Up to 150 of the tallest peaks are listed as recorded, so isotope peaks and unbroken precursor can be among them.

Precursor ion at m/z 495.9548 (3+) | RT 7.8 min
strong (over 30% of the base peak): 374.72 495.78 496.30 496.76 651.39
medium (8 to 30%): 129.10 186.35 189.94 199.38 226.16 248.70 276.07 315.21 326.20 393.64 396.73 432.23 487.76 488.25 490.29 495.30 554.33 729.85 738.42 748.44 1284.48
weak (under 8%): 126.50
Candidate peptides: {"KPKPGETPPPAAPAK": "good"}
Share of listed intensity explained: 32%; Cleavages seen: 5 of 14; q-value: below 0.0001; Measured neutral mass: 1484.843 Da; Residues the ladder does not order: K1-P2, K3-T7, P10-A12, P13-K15
Fragment matches: 315.21 y3, 554.33 y6, 651.39 y7, 326.20 y7²⁺, 748.44 y8, 374.72 y8²⁺, 226.16 b2, 738.42 b7, 129.10 y1-H2O, 490.29 precursor-NH3³⁺

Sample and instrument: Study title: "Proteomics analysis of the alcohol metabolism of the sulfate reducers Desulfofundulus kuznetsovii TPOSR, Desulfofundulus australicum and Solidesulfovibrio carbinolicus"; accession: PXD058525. Sample details: material: cells; genotype: wild type; treatment: electron donor: methanol; dose: 20 mM; medium: sulfate basal medium with cobalt and vitamin B12; time: mid-exponential phase. The protease used was trypsin. Which instrument and fragmentation? Orbitrap Exploris 480 and HCD.